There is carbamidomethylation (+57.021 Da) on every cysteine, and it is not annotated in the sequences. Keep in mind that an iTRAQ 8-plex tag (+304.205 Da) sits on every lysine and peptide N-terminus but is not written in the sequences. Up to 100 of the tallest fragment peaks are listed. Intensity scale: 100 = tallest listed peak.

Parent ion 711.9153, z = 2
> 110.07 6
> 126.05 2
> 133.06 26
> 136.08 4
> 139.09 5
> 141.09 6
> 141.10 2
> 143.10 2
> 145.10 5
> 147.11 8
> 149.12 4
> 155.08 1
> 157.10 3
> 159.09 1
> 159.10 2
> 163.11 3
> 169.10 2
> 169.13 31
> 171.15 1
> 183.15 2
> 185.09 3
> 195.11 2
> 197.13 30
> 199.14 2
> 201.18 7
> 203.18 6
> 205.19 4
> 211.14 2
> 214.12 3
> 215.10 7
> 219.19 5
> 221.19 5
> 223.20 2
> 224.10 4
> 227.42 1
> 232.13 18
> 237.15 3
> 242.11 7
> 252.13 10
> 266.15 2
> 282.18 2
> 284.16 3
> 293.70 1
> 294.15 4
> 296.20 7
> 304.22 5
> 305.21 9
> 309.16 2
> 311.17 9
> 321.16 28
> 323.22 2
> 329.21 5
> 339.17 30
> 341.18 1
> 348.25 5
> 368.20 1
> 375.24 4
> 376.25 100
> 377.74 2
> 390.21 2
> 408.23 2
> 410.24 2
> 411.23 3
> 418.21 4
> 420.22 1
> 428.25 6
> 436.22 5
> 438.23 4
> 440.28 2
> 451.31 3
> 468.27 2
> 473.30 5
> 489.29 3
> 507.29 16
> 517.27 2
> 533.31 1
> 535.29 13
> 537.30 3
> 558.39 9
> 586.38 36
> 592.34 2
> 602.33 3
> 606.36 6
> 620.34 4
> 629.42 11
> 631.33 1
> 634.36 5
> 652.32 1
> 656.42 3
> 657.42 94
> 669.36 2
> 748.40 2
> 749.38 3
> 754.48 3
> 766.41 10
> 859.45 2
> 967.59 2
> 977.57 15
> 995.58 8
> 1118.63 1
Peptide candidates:
  APLAPPGSPVVN (prob. 0.99)
Modifications: only the fixed ones | Formula: C58[13C]7H107N16[15N]O18 | Precursor mass error: -1.7 ppm | Intensity explained: 71% | Bonds covered: 8 of 11 | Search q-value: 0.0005 | Source protein: Inositol-3-phosphate synthase 1 (ISYNA1, A0A452FRH9) | Protein positions: 466-477 | Organism: Capra hircus | Observed mass: 1421.816 Da | Order not fixed by the main ion series: P6-S8, P9-V10
Fragment ions: 133.06 -> y1+, 141.10 -> internal AP-CO, 155.08 -> internal PG, 157.10 -> internal SP-CO, 169.10 -> internal AP, 169.13 -> internal PV-CO, 171.15 -> internal VV-CO, 183.15 -> internal PL-CO, 185.09 -> internal SP, 195.11 -> internal PP, 197.13 -> internal PV, 199.14 -> internal VV, 211.14 -> internal PL, 214.12 -> y2-H2O+, 215.10 -> y2-NH3+, 224.10 -> internal PGS-H2O, 232.13 -> y2+, 242.11 -> internal PGS, 252.13 -> internal PPG, 266.15 -> internal APP, 282.18 -> internal PLA, 284.16 -> internal SPV, 296.20 -> internal PVV, 339.17 -> internal PPGS, 341.18 -> internal GSPV, 348.25 -> a1+, 376.25 -> b1+, 411.23 -> y4-NH3+, 428.25 -> y4+, 436.22 -> internal PPGSP, 438.23 -> internal PGSPV, 473.30 -> b2+, 533.31 -> internal PLAPPG, 535.29 -> internal PPGSPV, 537.30 -> internal PGSPVV, 558.39 -> a3+, 586.38 -> b3+, 629.42 -> a4+, 652.32 -> y7-NH3+, 657.42 -> b4+, 669.36 -> y7+, 748.40 -> y8-H2O+, 749.38 -> y8-NH3+, 754.48 -> b5+, 766.41 -> y8+, 967.59 -> a8+, 977.57 -> b8-H2O+, 995.58 -> b8+

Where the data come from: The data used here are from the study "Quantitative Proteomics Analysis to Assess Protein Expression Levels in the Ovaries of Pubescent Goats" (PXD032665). The sample was taken from Capra hircus. Sample details: strain: Anhui white goat; material: ovary; itraq mix: prepubertal and pubertal ovaries. Protein cleavage by trypsin. Spectrometer: Q Exactive HF.